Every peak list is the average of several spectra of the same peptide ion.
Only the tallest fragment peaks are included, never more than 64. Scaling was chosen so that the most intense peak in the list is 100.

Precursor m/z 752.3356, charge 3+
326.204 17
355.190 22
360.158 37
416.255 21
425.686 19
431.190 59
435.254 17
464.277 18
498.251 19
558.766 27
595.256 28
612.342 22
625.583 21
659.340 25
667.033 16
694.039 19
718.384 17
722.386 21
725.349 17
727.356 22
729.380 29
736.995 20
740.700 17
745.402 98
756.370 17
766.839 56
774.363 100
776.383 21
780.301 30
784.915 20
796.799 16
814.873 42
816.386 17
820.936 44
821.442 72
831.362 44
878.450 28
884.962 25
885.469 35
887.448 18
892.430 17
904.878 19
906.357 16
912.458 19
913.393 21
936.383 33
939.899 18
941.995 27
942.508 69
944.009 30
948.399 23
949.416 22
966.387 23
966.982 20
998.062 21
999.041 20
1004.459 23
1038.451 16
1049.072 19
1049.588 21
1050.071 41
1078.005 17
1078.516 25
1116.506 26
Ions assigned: 360.158: b3, 416.255: y3, 431.190: b4, 558.766: y9++, 659.340: y5, 766.839: y13++, 774.363: y6, 780.301: b7, 831.362: y14++, 887.448: y7, 939.899: y16-NH3++, 948.399: y16++, 1116.506: y9
Assignment: DMIAYEGPDFNDLDENLQR, confident, 99%
Calculated mass: 2253.9848 Da | Matched intensity: 27% | Order not fixed by the main ion series: D1-I3, P8-F10, N11-D12, E15-N16, L17-R19

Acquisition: Sample organism: Zea mays. How were the ions fragmented? By CID.